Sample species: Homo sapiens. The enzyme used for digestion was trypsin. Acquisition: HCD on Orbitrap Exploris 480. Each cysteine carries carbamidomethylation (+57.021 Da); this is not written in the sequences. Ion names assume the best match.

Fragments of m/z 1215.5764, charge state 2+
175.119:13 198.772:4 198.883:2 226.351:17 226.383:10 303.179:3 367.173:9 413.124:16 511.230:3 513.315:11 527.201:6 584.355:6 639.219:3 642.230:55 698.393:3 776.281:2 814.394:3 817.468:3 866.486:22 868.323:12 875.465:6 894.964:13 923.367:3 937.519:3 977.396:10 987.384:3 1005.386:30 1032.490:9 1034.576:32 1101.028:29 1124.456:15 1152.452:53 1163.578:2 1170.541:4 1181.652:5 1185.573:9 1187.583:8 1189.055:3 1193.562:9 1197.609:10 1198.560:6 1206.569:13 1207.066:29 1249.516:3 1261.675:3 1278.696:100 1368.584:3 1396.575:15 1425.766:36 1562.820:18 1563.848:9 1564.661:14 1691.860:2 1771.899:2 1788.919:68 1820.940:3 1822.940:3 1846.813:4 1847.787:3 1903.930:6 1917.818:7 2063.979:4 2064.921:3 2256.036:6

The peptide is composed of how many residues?
Number of residues: 21.

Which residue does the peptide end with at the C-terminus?
Residue: arginine (R).

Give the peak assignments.
m/z 175.12: y1 +R
m/z 303.18: y2 +Q
m/z 513.32: y4 +PL
m/z 584.36: y5 +A
m/z 698.39: y6 +N
m/z 866.49: y8 +PA
m/z 937.52: y9 +A
m/z 1034.58: y10 +P
m/z 1181.65: y11 +F
m/z 1278.70: y12 +P
m/z 1425.77: y13 +F
m/z 1562.82: y14 +H
m/z 1691.86: y15 +E
m/z 1788.92: y16 +P
m/z 894.96: y16²⁺
m/z 1903.93: y17 +D
m/z 2063.98: y18 +C
m/z 1032.49: y18²⁺
m/z 1101.03: y19²⁺ +H
m/z 367.17: b3 +TQH
m/z 527.20: b4 +C
m/z 642.23: b5 +D
m/z 868.32: b7 +PE
m/z 1005.39: b8 +H
m/z 1152.45: b9 +F
m/z 1249.52: b10 +P
m/z 1396.58: b11 +F
m/z 1564.66: b13 +PA
m/z 1846.81: b16 +PAN
m/z 1917.82: b17 +A
m/z 2256.04: b20 +PLQ
m/z 1261.68: y12-NH3
m/z 1771.90: y16-NH3
m/z 987.38: b8-H2O
m/z 977.40: a8
m/z 1124.46: a9
m/z 1368.58: a11
m/z 1206.57: prec-H2O²⁺
m/z 1207.07: prec-NH3²⁺
m/z 413.12: int. HCD
m/z 511.23: int. PEHF

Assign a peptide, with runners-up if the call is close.
TQHCDPEHFPFPAPANAPLQR (0.99)

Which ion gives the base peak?
Peak m/z 1278.696 -> y12: the last 12 residues (PFPAPANAPLQR), charge 1+.

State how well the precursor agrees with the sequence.
Error in ppm: +2.0 (calculated m/z 1215.5740).

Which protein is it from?
Serine/threonine-protein kinase A-Raf (ARAF, P10398), residues 189 to 209.